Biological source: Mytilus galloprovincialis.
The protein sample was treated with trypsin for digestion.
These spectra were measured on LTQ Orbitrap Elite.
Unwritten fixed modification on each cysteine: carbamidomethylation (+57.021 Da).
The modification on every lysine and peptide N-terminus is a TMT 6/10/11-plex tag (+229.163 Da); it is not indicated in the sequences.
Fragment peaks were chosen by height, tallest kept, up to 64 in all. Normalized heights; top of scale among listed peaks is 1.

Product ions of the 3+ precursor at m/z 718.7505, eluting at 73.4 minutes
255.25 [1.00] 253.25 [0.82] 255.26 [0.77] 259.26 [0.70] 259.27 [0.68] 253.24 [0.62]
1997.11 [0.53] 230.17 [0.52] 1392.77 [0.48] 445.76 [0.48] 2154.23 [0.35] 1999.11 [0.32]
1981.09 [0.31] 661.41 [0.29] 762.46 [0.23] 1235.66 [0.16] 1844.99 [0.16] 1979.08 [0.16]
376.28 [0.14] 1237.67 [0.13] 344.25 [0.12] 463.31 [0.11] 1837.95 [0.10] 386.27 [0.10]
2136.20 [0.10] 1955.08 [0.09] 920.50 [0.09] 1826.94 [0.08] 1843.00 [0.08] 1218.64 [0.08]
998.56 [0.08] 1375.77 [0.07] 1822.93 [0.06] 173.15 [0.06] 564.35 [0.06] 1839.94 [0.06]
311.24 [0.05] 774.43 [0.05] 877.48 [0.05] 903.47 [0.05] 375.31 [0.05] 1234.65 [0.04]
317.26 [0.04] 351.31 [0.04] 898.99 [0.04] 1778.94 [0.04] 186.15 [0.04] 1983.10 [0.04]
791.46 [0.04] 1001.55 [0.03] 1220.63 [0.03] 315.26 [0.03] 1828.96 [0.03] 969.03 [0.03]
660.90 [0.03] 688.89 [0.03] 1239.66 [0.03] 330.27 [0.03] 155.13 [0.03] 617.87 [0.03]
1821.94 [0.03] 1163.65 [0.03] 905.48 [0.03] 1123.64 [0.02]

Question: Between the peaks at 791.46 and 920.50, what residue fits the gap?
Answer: Peak-to-peak difference 129.04; matches glutamate (E), residue mass 129.04.

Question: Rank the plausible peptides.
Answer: RYLEEKDTPTSK, probability 99%

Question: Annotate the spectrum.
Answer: 230.17 is cleaved tag; 376.28 is y1; 386.27 is b1; 463.31 is y2; 564.35 is y3; 617.87 is y7^2+; 661.41 is y4; 762.46 is y5; 774.43 is b4-NH3; 791.46 is b4; 877.48 is y6; 903.47 is b5-NH3; 920.50 is b5; 1375.77 is b7-NH3; 1392.77 is b7; 1778.94 is b11; 2154.23 is precursor

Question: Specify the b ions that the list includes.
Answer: b1, b4, b5, b7 and b11.

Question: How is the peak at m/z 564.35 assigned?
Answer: The peak at m/z 564.35 comes from y3, that is, the last 3 residues (TSK), charge 1+.

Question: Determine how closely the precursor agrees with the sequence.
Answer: Against the calculated m/z of 718.7506, the error is -0.2 ppm.

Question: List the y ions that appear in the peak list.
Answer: y1, y2, y3, y4, y5, y6 and y7.